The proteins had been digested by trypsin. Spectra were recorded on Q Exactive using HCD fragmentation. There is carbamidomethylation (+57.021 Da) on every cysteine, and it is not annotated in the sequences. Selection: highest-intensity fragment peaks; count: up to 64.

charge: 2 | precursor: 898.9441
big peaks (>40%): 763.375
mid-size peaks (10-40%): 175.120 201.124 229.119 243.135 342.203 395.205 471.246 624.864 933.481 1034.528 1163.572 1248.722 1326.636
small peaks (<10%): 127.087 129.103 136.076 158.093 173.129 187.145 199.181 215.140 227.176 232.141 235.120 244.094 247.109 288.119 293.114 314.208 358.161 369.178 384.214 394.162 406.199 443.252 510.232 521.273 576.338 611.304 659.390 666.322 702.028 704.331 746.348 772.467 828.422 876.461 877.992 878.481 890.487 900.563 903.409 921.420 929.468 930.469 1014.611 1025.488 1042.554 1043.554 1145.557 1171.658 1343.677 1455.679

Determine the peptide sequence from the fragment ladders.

The precursor at m/z 898.9441, charge 2+, has a neutral mass of 1795.874 Da.

y series, read from the C-terminus, beginning at water plus a proton (19.018):
y1 175.120: +156.102 = R
y2 232.141: +57.021 = G
y3 395.205: +163.064 = Y
y4 510.232: +115.027 = D
y? 666.322: +156.090 = a gap consistent with R, or G + V
y? 763.375: +97.053 = P
y? 876.461: +113.086 = L/I
y? 933.481: +57.020 = G
y? 1034.528: +101.047 = T
y? 1163.572: +129.044 = E
y? 1326.636: +163.064 = Y
y? 1455.679: +129.043 = E
Difference between MH+ and the last y ion: 341.20 = unidentified residues

b series from the N-terminal end, starting value H+ (1.007):
b2 229.119: +228.112 = a gap consistent with D + L/I, or E + V, or M + P
b3 342.203: +113.084 = L/I
b4 471.246: +129.043 = E
b? 921.420: +450.174 = unidentified residues

That gives [gap 228.112]LEYETGLP[gap 156.090]DYGR; these steps do not settle the rest. Read L as L or I.

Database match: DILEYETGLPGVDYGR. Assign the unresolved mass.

228.112 Da is DI, whose residues add up to 228.111.
156.090 Da is GV, whose residues add up to 156.090.
Calculated mass 1795.863 Da; observed 1795.874 Da.

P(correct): 0.99
Identified fragments: 175.120 y1; 232.141 y2; 395.205 y3; 510.232 y4; 666.322 y6; 763.375 y7; 876.461 y8; 933.481 y9; 1034.528 y10; 1163.572 y11; 1326.636 y12; 1455.679 y13; 229.119 b2; 342.203 b3; 471.246 b4; 921.420 b8; 158.093 y1-NH3; 746.348 y7-NH3; 1145.557 y11-H2O; 903.409 b8-H2O; 201.124 a2; 314.208 a3; 443.252 a4; 199.181 int(IL-CO); 215.140 int(LE-CO); 227.176 int(IL); 243.135 int(LE); 288.119 int(ETG); 293.114 int(EY); 369.178 int(PGVD); 394.162 int(YET); 406.199 int(LEY); 136.076 Y immonium